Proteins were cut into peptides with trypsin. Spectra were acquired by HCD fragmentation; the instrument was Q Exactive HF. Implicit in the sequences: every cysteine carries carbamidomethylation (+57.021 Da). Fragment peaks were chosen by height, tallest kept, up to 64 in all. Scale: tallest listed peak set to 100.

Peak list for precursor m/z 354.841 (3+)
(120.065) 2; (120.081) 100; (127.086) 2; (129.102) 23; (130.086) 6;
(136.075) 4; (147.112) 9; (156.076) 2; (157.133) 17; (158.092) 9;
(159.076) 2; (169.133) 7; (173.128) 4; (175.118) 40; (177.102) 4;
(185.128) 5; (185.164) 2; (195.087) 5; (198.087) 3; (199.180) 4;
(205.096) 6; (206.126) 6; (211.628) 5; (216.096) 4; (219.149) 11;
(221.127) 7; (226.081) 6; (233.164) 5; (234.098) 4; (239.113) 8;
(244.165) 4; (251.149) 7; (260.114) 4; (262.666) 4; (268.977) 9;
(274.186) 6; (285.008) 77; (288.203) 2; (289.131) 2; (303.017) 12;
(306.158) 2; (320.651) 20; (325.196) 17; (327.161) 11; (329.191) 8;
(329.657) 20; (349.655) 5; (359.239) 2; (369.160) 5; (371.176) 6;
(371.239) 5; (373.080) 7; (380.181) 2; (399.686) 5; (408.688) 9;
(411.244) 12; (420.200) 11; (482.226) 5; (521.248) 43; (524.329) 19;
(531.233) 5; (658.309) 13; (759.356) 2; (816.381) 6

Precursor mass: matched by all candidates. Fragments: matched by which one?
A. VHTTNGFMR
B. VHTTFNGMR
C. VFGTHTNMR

The answer is C.

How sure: firm
Marked peaks:
* 120.081 = immonium F
* 521.248 = y4
* 175.118 = y1
* 320.651 = y5-H2O(2+)
* 329.657 = y5(2+)
* 658.309 = y5
* 420.200 = y3
* 219.149 = a2
* 158.092 = y1-NH3
* 408.688 = y7(2+)
* 239.113 = int(TH)
* 205.096 = int(FG)
* 371.176 = y6-H2O(2+)
* 816.381 = y7
* 482.226 = y8(2+)
* 399.686 = y7-H2O(2+)
* 177.102 = int(FG-CO)
* 216.096 = int(TN)
* 198.087 = int(TN-H2O)
* 759.356 = y6
* 380.181 = y6(2+)
* 306.158 = y2
* 289.131 = y2-NH3
* 159.076 = int(GT)